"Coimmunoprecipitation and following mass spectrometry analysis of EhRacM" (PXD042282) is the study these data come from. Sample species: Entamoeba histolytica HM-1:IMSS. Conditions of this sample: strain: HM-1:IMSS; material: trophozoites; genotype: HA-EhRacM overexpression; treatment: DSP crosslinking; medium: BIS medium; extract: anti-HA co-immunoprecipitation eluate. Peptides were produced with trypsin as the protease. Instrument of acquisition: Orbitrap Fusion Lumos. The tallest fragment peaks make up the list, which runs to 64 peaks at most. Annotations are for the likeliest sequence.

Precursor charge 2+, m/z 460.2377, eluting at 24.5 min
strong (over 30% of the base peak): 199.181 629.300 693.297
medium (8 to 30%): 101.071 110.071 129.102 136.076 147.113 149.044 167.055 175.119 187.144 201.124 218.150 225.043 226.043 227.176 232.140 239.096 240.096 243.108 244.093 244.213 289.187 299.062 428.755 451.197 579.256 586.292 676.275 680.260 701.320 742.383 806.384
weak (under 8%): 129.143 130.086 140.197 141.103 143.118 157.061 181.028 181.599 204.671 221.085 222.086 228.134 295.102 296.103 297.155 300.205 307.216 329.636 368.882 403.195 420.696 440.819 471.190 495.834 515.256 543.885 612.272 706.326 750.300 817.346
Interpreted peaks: a2 (199.18) | y5-CH4SO (629.30) | y5 (693.30) | y1 (175.12) | b2 (227.18) | y6-CH4SO (742.38) | y4 (579.26) | y6 (806.38) | y5-NH3 (676.28) | y3 (451.20) | immonium Q (101.07) | y4-CH4SO (515.26)
Peptide call: LLNQM(+15.99)ER (confidence 99%)
PTMs: oxidation on M5; Formula: C37H66N12O13S; Calculated mass: 918.4593 Da; Intensity explained: 46%; Protein match: DOP1 N-terminal domain-containing protein (EHI_179920, C4M643); Organism: Entamoeba histolytica; Observed mass: 918.461 Da; Residues the ladder does not order: M5-E6